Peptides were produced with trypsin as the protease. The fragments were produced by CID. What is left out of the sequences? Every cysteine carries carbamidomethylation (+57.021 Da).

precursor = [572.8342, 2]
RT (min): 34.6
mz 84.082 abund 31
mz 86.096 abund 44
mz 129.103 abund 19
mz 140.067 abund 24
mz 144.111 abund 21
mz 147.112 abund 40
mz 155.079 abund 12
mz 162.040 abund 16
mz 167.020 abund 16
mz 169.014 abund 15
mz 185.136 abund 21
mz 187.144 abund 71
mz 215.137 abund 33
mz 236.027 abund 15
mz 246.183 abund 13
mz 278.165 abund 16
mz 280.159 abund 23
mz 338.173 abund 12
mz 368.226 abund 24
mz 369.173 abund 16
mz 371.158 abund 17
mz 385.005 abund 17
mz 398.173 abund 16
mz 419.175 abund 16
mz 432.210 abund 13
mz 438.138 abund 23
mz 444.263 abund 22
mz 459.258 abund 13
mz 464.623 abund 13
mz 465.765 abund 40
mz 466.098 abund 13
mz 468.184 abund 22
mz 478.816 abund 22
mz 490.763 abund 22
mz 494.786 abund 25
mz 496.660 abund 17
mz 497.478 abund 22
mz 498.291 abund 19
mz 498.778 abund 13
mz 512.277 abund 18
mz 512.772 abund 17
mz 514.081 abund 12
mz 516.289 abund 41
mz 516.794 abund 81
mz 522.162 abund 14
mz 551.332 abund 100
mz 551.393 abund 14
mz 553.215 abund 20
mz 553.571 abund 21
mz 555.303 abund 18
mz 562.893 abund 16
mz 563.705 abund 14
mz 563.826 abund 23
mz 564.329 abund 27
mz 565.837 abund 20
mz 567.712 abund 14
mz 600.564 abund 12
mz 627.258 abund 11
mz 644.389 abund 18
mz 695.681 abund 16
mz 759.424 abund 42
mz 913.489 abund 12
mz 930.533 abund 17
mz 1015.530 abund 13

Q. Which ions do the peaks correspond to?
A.
mz,ion
86.096,immonium L/I
129.103,y1-H2O
147.112,y1
187.144,a2
215.137,b2
246.183,y2
368.226,b3-H2O
465.765,y8^2
516.289,y9^2
563.826,p-H2O^2
564.329,p-NH3^2
644.389,y6
759.424,y7
913.489,y8-NH3
930.533,y8

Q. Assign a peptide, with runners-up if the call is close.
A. ITK[Carbamyl]DTPVTVK (90%)

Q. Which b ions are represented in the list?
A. b2.

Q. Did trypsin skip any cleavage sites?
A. No missed sites.

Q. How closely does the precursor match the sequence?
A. Calculated m/z 572.8322 implies an error of +3.4 ppm.

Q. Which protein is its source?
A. Adhesin (znuA, I3R775), residues 69 to 78.